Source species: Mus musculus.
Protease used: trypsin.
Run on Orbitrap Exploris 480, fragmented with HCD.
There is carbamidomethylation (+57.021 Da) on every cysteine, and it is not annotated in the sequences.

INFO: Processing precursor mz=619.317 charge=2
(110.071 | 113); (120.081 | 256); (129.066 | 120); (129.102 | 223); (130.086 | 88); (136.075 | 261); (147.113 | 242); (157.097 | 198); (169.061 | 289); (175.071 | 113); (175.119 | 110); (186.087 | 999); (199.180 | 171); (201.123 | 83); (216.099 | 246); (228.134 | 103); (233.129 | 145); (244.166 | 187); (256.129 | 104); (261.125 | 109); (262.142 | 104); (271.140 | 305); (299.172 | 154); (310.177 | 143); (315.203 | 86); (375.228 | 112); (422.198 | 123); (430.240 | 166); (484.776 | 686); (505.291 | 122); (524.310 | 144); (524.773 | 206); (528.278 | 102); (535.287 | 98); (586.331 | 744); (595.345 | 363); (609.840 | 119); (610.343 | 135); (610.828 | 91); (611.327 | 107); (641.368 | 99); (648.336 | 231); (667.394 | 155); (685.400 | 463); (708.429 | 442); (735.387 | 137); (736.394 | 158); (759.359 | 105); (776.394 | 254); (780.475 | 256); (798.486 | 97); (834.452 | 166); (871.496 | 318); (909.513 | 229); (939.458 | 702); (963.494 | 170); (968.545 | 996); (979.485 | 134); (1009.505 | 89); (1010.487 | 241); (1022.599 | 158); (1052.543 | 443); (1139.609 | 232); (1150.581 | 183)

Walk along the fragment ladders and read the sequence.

With a charge of 2+, the precursor at m/z 619.317 amounts to 1236.619 Da as a neutral molecule.

From a start of water plus a proton (19.018), the y ions read from the C-terminal end:
y1 147.113: +128.095 = K
y2 262.142: +115.029 = D
y3 375.228: +113.086 = L/I
y5 648.336: +273.108 = a gap that may be C(+57.02) + L/I, or S + W (this step gives no order)
y6 776.394: +128.058 = Q
y7 939.458: +163.064 = Y
y8 1052.543: +113.085 = L/I
The gap from the last y ion to the whole peptide (MH+) is 185.08, which corresponds to a gap that may be A + N, or G + Q (this step gives no order)

b series from the N-terminal end, starting value H+ (1.007):
b2 186.087: +185.080 = a gap that may be A + N, or G + Q (this step gives no order)
b3 299.172: +113.085 = L/I

What the steps support is [185.080 Da]LYQ[273.108 Da]LDK; they leave the rest open. Leu and Ile weigh the same, so both are written L.

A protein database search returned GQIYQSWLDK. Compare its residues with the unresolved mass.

The gap of 185.080 is GQ, calculated 185.080.
The gap of 273.108 is SW, calculated 273.111.
Peptide mass: 1236.614 Da (calculated).

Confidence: firm, 99%
Assignments: 129.102 [y1-H2O]; 130.086 [y1-NH3]; 136.075 [Y immonium]; 147.113 [y1]; 169.061 [b2-NH3]; 186.087 [b2]; 262.142 [y2]; 299.172 [b3]; 375.228 [y3]; 648.336 [y5]; 776.394 [y6]; 939.458 [y7]; 1052.543 [y8]